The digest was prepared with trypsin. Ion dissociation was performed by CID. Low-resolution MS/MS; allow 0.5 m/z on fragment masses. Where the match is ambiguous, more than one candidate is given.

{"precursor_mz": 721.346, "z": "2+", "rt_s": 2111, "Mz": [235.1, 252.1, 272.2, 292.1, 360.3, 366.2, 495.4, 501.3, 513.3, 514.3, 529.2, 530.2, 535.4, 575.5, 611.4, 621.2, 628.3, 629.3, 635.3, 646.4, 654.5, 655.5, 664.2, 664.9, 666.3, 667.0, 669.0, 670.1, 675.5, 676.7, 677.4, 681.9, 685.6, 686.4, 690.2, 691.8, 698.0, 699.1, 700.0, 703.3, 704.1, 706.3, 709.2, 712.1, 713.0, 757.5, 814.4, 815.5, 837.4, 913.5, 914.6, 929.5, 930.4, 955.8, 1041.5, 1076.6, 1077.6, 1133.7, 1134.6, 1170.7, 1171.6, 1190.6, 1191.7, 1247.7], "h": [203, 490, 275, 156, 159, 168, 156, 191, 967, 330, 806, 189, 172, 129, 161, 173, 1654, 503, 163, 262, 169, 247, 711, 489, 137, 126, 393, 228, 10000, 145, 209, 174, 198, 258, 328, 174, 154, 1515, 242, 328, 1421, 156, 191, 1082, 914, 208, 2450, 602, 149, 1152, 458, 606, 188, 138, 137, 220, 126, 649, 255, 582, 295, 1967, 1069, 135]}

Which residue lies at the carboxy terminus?
Arginine, written R.

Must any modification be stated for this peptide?
Yes; carbamidomethylation on the N-terminus.

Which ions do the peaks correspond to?
y2 +PR at 272.2, y4 +QI at 513.3, y6 +ED at 757.5, y8 +VG at 913.5, y9 +Y at 1076.6, y10 +G at 1133.7, y11 +G at 1190.6, b2 +[Carbamidomethyl]-GH at 252.1, b5 +GGY at 529.2, b9 at 929.5, b11 +QI at 1170.7, b2-NH3 at 235.1, b6 or y5 at 628.3, y7 or b8 at 814.4, precursor-H2O++ at 712.1, y4 isotope at 514.3, b5 isotope at 530.2, y8 isotope at 914.6, b9 isotope at 930.4, y9 isotope at 1077.6, y10 isotope at 1134.6, b11 isotope at 1171.6, y11 isotope at 1191.7

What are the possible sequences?
* [Carbamidomethyl]-GHGGYVGEDQIPR (0.85)

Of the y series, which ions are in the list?
y2, y4, y6, y8, y9, y10 and y11.

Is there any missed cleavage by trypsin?
No missed cleavages.

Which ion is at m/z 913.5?
Identity of m/z 913.5: y8 - the last 8 residues (VGEDQIPR), charge 1+.

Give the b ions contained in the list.
b2, b5, b9 and b11.